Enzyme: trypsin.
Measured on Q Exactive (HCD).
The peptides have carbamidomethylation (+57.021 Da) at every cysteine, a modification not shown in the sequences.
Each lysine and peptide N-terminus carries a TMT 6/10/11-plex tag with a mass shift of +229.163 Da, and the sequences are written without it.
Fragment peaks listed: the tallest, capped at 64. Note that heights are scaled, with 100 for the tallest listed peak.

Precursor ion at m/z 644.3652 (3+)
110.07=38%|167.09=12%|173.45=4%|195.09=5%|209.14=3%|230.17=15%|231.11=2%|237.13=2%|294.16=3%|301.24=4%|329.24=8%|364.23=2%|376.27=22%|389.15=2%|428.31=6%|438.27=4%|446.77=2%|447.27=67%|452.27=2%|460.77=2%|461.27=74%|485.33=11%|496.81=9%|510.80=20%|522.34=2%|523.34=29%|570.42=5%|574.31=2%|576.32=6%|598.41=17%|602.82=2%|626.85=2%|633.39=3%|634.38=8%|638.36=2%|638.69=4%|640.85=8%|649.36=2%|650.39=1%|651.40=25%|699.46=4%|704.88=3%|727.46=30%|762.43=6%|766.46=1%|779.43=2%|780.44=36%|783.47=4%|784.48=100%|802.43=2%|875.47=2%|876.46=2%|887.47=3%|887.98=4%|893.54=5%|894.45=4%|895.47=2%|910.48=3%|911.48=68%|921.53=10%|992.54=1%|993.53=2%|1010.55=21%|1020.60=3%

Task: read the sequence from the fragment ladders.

The neutral mass is 1930.074 Da for the 3+ precursor at m/z 644.3652.

The y ladder begins at 19.018 (water plus a proton) and is read from the C-terminus:
y1 376.27: +357.25 = K(+229.16)
y2 523.34: +147.07 = F
y3 651.40: +128.06 = Q
y4 780.44: +129.04 = E
y5 911.48: +131.04 = M
y6 1010.55: +99.07 = V
Remaining mass between the last y ion and MH+: 920.53 = residues left unassigned

b ladder (N-terminus first), start = proton (1.007):
b1 329.24: +328.23 = V with the terminal +229.16
b2 428.31: +99.07 = V
b3 485.33: +57.02 = G
b4 598.41: +113.08 = L/I
b5 727.46: +129.05 = E
b6 784.48: +57.02 = G
b7 921.53: +137.05 = H
b8 1020.60: +99.07 = V

The peptide comes out as VVGLEGHVMEQFK, calculated mass 1930.075 Da. The mass differences alone cannot distinguish L from I.

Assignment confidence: 99%
Matched peaks: 376.27 y1 +K | 523.34 y2 +F | 651.40 y3 +Q | 780.44 y4 +E | 911.48 y5 +M | 1010.55 y6 +V | 574.31 y7^2 +H | 602.82 y8^2 +G | 329.24 b1 +V | 428.31 b2 +V | 485.33 b3 +G | 598.41 b4 +L | 727.46 b5 +E | 784.48 b6 +G | 921.53 b7 +H | 461.27 b7^2 | 1020.60 b8 +V | 510.80 b8^2 | 576.32 b9^2 +M | 640.85 b10^2 +E | 704.88 b11^2 +Q | 633.39 y3-H2O | 634.38 y3-NH3 | 762.43 y4-H2O | 894.45 y5-NH3 | 992.54 y6-H2O | 993.53 y6-NH3 | 766.46 b6-H2O | 452.27 b7-H2O^2 | 301.24 a1 | 570.42 a4 | 699.46 a5 | 893.54 a7 | 638.36 parent-H2O^3 | 638.69 parent-NH3^3 | 167.09 int GH-CO | 195.09 int GH | 209.14 int HV-CO | 231.11 int VM | 237.13 int HV | 294.16 int GHV | 389.15 int MEQ | 110.07 immonium H | 230.17 whole tag